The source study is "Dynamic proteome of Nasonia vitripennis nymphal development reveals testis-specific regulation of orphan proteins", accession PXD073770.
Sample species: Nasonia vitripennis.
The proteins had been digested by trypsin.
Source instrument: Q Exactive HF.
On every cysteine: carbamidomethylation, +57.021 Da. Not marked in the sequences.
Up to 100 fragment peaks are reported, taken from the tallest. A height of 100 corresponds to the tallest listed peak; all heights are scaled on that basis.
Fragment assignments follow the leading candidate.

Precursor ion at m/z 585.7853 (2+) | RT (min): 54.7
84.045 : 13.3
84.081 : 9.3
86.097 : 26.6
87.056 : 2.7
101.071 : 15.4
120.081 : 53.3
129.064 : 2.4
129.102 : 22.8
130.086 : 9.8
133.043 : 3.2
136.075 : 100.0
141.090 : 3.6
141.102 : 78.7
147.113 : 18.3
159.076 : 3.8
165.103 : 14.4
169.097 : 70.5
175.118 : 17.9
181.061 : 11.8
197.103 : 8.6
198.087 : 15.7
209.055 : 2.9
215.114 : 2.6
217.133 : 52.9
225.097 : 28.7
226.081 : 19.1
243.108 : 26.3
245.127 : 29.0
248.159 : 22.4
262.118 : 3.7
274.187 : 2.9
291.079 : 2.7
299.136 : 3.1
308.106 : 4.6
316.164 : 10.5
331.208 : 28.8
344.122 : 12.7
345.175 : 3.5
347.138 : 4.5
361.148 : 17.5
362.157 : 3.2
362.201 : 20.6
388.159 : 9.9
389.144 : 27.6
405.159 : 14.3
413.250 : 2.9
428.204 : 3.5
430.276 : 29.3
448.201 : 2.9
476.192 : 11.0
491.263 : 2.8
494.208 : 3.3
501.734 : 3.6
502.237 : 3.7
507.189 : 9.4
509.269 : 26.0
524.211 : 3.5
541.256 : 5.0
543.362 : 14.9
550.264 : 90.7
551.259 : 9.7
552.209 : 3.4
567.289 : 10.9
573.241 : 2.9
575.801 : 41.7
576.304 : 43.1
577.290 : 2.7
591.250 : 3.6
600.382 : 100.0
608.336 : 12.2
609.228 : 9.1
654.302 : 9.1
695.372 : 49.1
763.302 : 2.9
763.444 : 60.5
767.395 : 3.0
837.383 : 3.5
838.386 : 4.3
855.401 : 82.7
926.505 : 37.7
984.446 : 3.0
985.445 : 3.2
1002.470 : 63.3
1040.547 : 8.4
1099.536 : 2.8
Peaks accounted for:
- 84.081: K-NH3 immonium
- 87.056: N immonium
- 120.081: F immonium
- 129.102: y1-H2O+
- 130.086: y1-NH3+
- 133.043: C(cam) immonium
- 141.102: a2+
- 147.113: y1+
- 169.097: b2+
- 248.159: y2+
- 316.164: b3+
- 345.175: y3-NH3+
- 347.138: int. CSV
- 362.201: y3+
- 405.159: int. PFC
- 428.204: y7++
- 448.201: a4+
- 476.192: b4+
- 491.263: y4-H2O+
- 494.208: int. FCSV
- 501.734: y8++
- 502.237: y8++ iso1
- 509.269: y4+
- 541.256: y9-H2O++
- 550.264: y9++
- 608.336: y5+
- 695.372: y6+
- 837.383: y7-H2O+
- 838.386: y7-NH3+
- 855.401: y7+
- 984.446: y8-H2O+
- 985.445: y8-NH3+
- 1002.470: y8+
- 1099.536: y9+
Suggested sequence: APFCSVFNTK
Certainty: high, 99%
Modifications: only the fixed ones | Molecular formula: C53H79N13O15S | Calculated mass: 1169.5539 Da | Cleavages seen: 9 of 9 | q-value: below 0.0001 | Protein: Uncharacterized protein (100118159, A0A7M7G394) | Position in protein: 272-281 | Organism: Nasonia vitripennis | Measured neutral mass: 1169.556 Da | Order taken from the database: none
Likely co-fragmented peptide: QNYYGLVGVR (2+, m/z 584.81): y1+ 175.118, b2+ 243.108, y2+ 274.187, y3+ 331.208, y4+ 430.276, y5+ 543.362, y6+ 600.382, y7+ 763.444, y8+ 926.505, y9+ 1040.547